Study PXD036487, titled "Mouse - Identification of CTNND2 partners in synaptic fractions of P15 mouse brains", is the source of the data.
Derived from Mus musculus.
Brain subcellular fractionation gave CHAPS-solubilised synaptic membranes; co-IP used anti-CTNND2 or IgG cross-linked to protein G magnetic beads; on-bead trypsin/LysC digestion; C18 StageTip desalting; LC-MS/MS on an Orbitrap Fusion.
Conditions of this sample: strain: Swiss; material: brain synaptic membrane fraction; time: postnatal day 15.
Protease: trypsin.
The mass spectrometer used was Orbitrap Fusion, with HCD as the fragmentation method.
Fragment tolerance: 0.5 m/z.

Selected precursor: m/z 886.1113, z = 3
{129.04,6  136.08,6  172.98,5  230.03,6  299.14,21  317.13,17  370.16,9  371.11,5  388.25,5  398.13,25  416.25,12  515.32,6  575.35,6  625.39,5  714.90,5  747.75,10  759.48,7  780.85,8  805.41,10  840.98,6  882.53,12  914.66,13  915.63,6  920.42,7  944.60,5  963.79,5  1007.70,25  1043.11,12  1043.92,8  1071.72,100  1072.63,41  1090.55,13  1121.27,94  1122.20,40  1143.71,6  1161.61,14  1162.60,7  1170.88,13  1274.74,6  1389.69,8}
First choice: DGGSVVGASVFYKDIAGLDTEGSKQR
ID confidence: almost certain
Modified residues: none
Error: -0.7 ppm
Bonds covered: 17 of 25
Organism: Mus musculus
Order not fixed by the main ion series: D1-G2, S9-V10, G17-L18, T20-E21, G22-R26
Fragment annotation:
| m/z | ion |
|---|---|
| 575.35 | y5 |
| 805.41 | y7 |
| 920.42 | y8 |
| 1090.55 | y10 |
| 1161.61 | y11 |
| 1274.74 | y12 |
| 1389.69 | y13 |
| 759.48 | y14^2 |
| 840.98 | y15^2 |
| 914.66 | y16^2 |
| 1007.70 | y18^2 |
| 1043.11 | y19^2 |
| 1071.72 | y20^2 |
| 714.90 | y20^3 |
| 1121.27 | y21^2 |
| 747.75 | y21^3 |
| 1170.88 | y22^2 |
| 780.85 | y22^3 |
| 172.98 | b2 |
| 230.03 | b3 |
| 317.13 | b4 |
| 416.25 | b5 |
| 515.32 | b6 |
| 1143.71 | y11-H2O |
| 299.14 | b4-H2O |
| 398.13 | b5-H2O |
| 388.25 | a5 |
| 136.08 | Imm-Y |
| 1162.60 | y11 iso1 |